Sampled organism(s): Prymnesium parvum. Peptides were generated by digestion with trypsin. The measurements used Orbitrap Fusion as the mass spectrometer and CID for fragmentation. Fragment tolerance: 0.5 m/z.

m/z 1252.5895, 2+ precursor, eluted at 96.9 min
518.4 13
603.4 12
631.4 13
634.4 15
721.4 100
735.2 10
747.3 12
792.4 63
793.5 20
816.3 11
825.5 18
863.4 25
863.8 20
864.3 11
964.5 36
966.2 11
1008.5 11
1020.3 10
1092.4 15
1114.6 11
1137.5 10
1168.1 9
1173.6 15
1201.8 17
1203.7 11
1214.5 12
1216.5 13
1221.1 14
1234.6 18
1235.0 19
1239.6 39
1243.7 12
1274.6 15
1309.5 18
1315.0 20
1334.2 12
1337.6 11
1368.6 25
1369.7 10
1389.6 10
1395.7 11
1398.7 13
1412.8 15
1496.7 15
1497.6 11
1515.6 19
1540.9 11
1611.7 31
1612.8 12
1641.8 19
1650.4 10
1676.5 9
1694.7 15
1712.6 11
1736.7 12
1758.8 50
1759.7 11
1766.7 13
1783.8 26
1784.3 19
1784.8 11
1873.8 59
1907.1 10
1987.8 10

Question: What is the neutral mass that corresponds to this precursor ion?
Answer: A neutral mass of 2503.164 Da follows from (m/z − 1.00728) × 2.

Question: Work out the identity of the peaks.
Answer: 634.4 -> y6; 721.4 -> y7 +S; 792.4 -> y8 +A; 863.4 -> y9 +A; 964.5 -> y10 +T; 1092.4 -> y11 +Q; 1239.6 -> y12 +M(ox); 1368.6 -> y13 +E; 1496.7 -> y14 +Q; 1611.7 -> y15 +D; 1758.8 -> y16 +F; 1873.8 -> y17 +D; 518.4 -> b5; 631.4 -> b6 +L; 1008.5 -> b9 +DFD; 1412.8 -> b12 +QEM(ox); 1641.8 -> b14 +QT; 1783.8 -> b16 +AA; 1694.7 -> b15-H2O; 1766.7 -> b16-NH3; 603.4 -> a6; 1243.7 -> prec-H2O 2+; 793.5 -> y8 isotope; 1369.7 -> y13 isotope; 1497.6 -> y14 isotope; 1612.8 -> y15 isotope; 1759.7 -> y16 isotope

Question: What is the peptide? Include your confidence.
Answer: LAYVALDFDQEM(ox)QTAASSSALEK
Match confidence: 0.99

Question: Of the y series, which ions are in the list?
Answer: y6, y7, y8, y9, y10, y11, y12, y13, y14, y15, y16 and y17.

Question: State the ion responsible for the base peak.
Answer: The identity of the m/z 721.4 peak is y7: the last 7 residues (SSSALEK), charge 1+.

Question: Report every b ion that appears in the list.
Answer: b5, b6, b9, b12, b14 and b16.

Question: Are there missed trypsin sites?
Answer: It has none.